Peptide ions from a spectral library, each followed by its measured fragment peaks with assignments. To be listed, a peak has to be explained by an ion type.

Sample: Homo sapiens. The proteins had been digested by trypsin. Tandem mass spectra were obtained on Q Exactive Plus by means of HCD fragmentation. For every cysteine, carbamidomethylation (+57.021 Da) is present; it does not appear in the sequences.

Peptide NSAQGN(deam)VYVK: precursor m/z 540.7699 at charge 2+
129.10|999 "y1-H2O"
130.09|249 "y1-NH3"
136.08|185 "immonium Y"
147.11|352 "y1"
174.09|321 "a2"
184.07|76 "b2-H2O"
202.08|421 "b2"
246.18|109 "y2"
255.11|92 "b3-H2O"
256.09|73 "b3-NH3"
273.12|125 "b3"
409.24|150 "y3"
508.31|121 "y4"
680.36|420 "y6"
791.40|233 "y7-NH3"
808.42|291 "y7"
879.46|358 "y8"
966.49|73 "y9"
Estimated probability: 0.98

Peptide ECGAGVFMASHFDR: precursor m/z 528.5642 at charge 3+
110.07|654 "immonium H"
120.08|999 "immonium F"
175.12|724 "y1"
186.09|219 "GAG internal"
272.07|260 "b2-H2O"
285.16|161 "GAGV internal"
329.09|582 "b3-H2O"
432.20|190 "y7 2+"
505.73|714 "y8 2+"
574.27|205 "y4"
583.78|362 "y10 2+"
647.81|242 "y12 2+"
661.30|562 "y5"
732.34|904 "y6"
863.38|595 "y7"
1010.45|880 "y8"
Estimated probability: 0.99